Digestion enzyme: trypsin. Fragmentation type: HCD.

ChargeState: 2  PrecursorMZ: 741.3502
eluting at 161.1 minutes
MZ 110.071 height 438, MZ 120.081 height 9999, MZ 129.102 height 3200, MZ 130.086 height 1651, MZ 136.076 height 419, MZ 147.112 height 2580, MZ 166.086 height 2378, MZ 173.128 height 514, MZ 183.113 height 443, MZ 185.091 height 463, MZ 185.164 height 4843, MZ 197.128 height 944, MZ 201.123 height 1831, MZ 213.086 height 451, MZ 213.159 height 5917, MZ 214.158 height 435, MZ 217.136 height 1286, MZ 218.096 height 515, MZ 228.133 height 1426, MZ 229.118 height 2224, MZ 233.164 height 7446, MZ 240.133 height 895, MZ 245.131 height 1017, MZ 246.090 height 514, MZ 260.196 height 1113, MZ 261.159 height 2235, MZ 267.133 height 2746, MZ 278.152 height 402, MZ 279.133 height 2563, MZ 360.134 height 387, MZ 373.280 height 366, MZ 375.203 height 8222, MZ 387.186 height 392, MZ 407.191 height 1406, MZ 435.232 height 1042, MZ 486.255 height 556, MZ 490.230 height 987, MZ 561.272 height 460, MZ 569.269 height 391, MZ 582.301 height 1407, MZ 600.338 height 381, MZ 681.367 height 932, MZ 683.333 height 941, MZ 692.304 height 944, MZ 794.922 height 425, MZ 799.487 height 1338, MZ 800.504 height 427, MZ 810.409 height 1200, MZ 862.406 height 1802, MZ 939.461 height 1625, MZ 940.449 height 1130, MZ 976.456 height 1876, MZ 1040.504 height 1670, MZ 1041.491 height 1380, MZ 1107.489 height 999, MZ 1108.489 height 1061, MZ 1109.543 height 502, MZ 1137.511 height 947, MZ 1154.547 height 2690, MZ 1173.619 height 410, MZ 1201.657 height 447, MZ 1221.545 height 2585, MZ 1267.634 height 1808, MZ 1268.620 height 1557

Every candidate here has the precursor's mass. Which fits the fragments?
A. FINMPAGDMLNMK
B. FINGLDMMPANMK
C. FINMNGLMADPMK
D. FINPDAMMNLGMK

Candidate C: FINMNGLMADPMK. Count the b and y ions that match: 7 for A, 6 for B, 11 for C and 6 for D.

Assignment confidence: almost certain, 99%
What each peak is: immonium F 120.081; y1-H2O 129.102; y1-NH3 130.086; y1 147.112; a2 233.164; b2 261.159; y2 278.152; internal NMN 360.134; b3 375.203; y4 490.230; y5 561.272; y6 692.304; y8 862.406; y9 976.456; b10 1107.489; b10 isotope 1108.489; y11 1221.545
Probably co-isolated: LVINTEEVFRPY, 2+, precursor 740.40. Ions: b2 213.159; y2 279.133; y3 435.232; y4 582.301; y5 681.367; y6 810.409; y7 939.461; y8 1040.504; y9 1154.547; b10 1201.657; y10 1267.634